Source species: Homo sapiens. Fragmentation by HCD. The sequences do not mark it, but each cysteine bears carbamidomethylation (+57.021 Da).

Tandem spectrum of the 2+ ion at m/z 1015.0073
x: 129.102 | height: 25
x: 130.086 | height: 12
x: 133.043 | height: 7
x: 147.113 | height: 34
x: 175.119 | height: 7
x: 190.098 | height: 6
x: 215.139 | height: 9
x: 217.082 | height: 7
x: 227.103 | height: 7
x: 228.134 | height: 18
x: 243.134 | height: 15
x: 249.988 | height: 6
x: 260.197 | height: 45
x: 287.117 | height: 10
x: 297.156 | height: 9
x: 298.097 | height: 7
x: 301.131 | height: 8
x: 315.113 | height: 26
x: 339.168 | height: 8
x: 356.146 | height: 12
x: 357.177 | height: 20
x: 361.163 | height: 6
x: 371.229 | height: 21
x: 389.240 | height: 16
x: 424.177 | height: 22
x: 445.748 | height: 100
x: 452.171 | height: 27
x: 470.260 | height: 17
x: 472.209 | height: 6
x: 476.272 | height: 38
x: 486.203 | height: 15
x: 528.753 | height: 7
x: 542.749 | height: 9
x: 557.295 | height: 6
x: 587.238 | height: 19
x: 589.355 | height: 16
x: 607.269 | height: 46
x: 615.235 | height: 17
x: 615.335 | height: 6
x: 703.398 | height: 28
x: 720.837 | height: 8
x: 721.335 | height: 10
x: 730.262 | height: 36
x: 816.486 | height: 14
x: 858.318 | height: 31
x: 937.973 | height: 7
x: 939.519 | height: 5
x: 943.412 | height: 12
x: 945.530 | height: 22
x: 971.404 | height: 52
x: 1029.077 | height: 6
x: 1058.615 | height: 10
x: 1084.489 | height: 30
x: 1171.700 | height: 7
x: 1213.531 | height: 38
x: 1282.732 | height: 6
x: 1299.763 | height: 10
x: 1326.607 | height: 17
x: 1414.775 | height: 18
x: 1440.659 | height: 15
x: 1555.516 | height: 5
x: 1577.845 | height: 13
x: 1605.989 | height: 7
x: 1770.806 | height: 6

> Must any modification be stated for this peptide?
No, none to report.

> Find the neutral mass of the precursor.
2028.000 Da, obtained as 2 × (m/z − 1.00728).

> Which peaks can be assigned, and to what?
y1 = 147.11, y2 = 260.20, y3 = 389.24, y4 = 476.27, y5 = 589.36, y6 = 703.40, y7 = 816.49, y8 = 945.53, y9 = 1058.62, y10 = 1171.70, y11 = 1299.76, y12 = 1414.78, y13 = 1577.85, y15++ = 937.97, b3 = 315.11, b4 = 452.17, b5 = 615.24, b6 = 730.26, b7 = 858.32, b8 = 971.40, b8++ = 486.20, b9 = 1084.49, b9++ = 542.75, b10 = 1213.53, b10++ = 607.27, b11 = 1326.61, b12 = 1440.66, b12++ = 720.84, y1-H2O = 129.10, y1-NH3 = 130.09, y3-H2O = 371.23, y11-NH3 = 1282.73, a3 = 287.12, a4 = 424.18, a5 = 587.24, a8 = 943.41, int IE-CO = 215.14, int SE = 217.08, int IN = 228.13, int IE = 243.13, int CH = 298.10, int HY = 301.13, int DQL = 357.18, int DQLI = 470.26, Imm-C(cam) = 133.04, b12++ M+1 = 721.34

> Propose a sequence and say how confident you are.
PGCHYDQLIEINLSELK
How sure: 0.99
Runners-up: none found

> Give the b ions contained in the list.
b3, b4, b5, b6, b7, b8, b9, b10, b11 and b12.

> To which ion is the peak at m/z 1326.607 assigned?
The peak at m/z 1326.607 is b11: the first 11 residues (PGCHYDQLIEI), charge 1+.